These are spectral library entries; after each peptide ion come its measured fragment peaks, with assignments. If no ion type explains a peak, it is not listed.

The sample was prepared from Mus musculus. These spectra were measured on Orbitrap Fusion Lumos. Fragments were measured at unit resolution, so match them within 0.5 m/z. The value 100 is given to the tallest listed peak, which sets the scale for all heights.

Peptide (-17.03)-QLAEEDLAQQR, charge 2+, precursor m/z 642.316
157.16 28 y1-H2O+
175.12 100 y1+
197.17 37 a2+
268.18 29 a3+
286.13 25 y2-NH3+
296.19 60 b3+
303.19 45 y2+
431.18 51 y3+
502.25 100 y4+
615.31 81 y5+
730.38 80 y6+
859.44 79 y7+
860.45 28 y7+ 13C
Confidence: 0.99

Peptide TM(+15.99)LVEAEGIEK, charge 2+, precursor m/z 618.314
129.15 47 y1-H2O+
147.06 41 y1+
231.11 18 b2-H2O+
249.12 100 b2+
276.20 31 y2+
362.24 58 b3+
371.18 20 y3-H2O+
446.23 39 y4+
575.24 20 y5+
646.19 28 y6+
775.30 53 y7+
776.36 17 y7+ 13C
874.45 46 y8+
875.48 17 y8+ 13C
987.51 39 y9+
988.47 21 y9+ 13C
Confidence: 0.99